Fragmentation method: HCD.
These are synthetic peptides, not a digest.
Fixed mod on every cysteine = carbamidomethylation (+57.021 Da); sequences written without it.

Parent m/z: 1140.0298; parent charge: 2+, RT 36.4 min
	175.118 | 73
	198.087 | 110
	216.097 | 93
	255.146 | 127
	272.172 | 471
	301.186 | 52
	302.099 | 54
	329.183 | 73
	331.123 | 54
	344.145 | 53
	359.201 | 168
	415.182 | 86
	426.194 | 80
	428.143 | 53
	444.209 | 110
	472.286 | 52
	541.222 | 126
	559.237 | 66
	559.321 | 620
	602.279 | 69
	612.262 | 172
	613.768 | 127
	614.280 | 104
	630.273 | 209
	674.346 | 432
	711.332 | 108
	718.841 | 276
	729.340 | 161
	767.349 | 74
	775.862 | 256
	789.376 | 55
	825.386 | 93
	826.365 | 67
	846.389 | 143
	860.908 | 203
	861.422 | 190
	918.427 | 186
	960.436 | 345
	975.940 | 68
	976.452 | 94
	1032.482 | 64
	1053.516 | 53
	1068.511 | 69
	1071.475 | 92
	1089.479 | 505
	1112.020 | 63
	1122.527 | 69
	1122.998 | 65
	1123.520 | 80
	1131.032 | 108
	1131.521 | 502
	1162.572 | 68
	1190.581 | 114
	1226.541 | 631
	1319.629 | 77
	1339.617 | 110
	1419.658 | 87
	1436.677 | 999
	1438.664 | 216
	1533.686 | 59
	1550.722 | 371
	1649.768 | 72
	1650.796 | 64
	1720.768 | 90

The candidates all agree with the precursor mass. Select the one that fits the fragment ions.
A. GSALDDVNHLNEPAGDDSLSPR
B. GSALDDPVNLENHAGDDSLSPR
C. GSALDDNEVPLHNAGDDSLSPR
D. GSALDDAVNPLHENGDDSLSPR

Option D: GSALDDAVNPLHENGDDSLSPR. Ion types: b and y; matched: 17 for A, 17 for B, 17 for C and 33 for D.

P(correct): 99%
Assigned peaks: [(1436.68, "y13"), (1226.54, "y11"), (559.32, "y5"), (1089.48, "y10"), (1131.52, "prec-NH3 2+"), (272.17, "y2"), (674.35, "y6"), (1550.72, "y14"), (960.44, "y9"), (718.84, "y13 2+"), (775.86, "y14 2+"), (630.27, "b7"), (860.91, "y16 2+"), (918.43, "y17 2+"), (612.26, "b7-H2O"), (359.20, "y3"), (729.34, "b8"), (846.39, "y8"), (613.77, "y11 2+"), (255.15, "y2-NH3"), (541.22, "b6-H2O"), (1190.58, "b12"), (444.21, "b5"), (198.09, "b3-H2O"), (1339.62, "y12"), (1131.03, "prec-H2O 2+"), (711.33, "b8-H2O"), (825.39, "y15 2+"), (216.10, "b3"), (1071.48, "y10-H2O"), (1720.77, "b17"), (1419.66, "y13-NH3"), (415.18, "int(ALDD)"), (426.19, "b5-H2O"), (1319.63, "b13"), (767.35, "y14-NH3 2+"), (175.12, "y1"), (329.18, "b4"), (1649.77, "y15"), (602.28, "a7"), (975.94, "y18 2+"), (826.37, "b9-NH3"), (559.24, "b6"), (1032.48, "y19 2+"), (1533.69, "y14-NH3"), (789.38, "y7"), (302.10, "int(DDA)"), (344.15, "int(LDD)"), (1053.52, "b11"), (301.19, "a4"), (472.29, "y4")]